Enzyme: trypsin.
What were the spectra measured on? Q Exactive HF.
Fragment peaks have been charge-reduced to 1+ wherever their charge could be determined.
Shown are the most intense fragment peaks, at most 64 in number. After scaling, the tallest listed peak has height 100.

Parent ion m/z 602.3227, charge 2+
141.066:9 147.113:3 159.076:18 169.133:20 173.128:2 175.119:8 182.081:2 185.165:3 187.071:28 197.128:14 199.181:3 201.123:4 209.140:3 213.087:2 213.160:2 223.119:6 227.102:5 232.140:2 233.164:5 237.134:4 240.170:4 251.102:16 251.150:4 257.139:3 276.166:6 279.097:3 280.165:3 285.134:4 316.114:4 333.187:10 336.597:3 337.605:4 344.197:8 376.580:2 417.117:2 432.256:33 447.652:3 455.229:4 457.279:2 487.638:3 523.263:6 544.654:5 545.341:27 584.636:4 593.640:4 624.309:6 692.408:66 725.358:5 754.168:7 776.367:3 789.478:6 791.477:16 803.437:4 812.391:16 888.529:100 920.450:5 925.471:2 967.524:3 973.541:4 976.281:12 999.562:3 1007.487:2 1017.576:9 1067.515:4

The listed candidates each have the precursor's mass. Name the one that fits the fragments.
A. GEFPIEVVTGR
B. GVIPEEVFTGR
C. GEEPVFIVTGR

C

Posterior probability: 99%
Annotation: 175.119 y1 +R | 232.140 y2 +G | 333.187 y3 +T | 432.256 y4 +V | 545.341 y5 +I | 692.408 y6 +F | 791.477 y7 +V | 888.529 y8 +P | 1017.576 y9 +E | 187.071 b2 +GE | 316.114 b3 +E | 999.562 y9-H2O | 159.076 a2 | 169.133 PV-CO internal | 173.128 VT-CO internal | 185.165 IV-CO internal | 197.128 PV internal | 201.123 VT internal | 213.160 IV internal | 227.102 EP internal | 344.197 PVF internal | 457.279 PVFI internal